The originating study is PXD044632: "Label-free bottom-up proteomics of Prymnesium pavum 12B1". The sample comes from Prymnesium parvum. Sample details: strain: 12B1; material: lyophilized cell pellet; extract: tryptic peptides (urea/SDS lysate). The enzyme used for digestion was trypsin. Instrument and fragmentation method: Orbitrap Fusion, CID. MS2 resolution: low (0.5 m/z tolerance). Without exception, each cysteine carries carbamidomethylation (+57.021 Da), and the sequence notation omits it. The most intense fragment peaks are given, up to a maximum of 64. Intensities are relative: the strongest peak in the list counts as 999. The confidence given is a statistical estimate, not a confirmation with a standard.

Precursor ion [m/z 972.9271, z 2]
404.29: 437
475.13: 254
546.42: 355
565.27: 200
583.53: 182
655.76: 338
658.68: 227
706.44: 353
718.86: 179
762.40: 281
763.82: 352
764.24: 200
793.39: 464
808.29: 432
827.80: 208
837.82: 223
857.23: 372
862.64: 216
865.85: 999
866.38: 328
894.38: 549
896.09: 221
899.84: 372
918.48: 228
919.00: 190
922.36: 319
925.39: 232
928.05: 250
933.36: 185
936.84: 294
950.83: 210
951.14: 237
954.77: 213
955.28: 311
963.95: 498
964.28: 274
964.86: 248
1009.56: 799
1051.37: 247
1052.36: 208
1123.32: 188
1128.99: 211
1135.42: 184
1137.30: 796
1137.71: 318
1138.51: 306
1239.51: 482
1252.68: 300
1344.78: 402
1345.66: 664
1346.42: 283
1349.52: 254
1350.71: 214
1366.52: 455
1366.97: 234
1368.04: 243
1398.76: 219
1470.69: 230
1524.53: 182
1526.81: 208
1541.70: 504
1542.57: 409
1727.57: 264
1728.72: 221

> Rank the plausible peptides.
TLGFCNDKDTSCAAWAK
Est. probability: 99%

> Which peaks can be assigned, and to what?
| m/z | ion |
|---|---|
| 404.29 | y3 |
| 475.13 | y4 |
| 546.42 | y5 |
| 706.44 | y6 |
| 763.82 | y13^2+ |
| 793.39 | y7 |
| 808.29 | b7 |
| 865.85 | y15^2+ |
| 894.38 | y8 |
| 918.48 | b8-H2O |
| 922.36 | y16^2+ |
| 963.95 | prec-H2O^2+ |
| 1009.56 | y9 |
| 1051.37 | b9 |
| 1052.36 | b9 M+1 |
| 1135.42 | b10-NH3 |
| 1137.30 | y10 |
| 1239.51 | b11 |
| 1252.68 | y11 |
| 1349.52 | y12-NH3 |
| 1350.71 | y12-NH3 M+1 |
| 1366.52 | y12 |
| 1470.69 | b13 |
| 1524.53 | b14-NH3 |
| 1526.81 | y13 |
| 1541.70 | b14 |
| 1542.57 | b14 M+1 |
| 1727.57 | b15 |
| 1728.72 | b15 M+1 |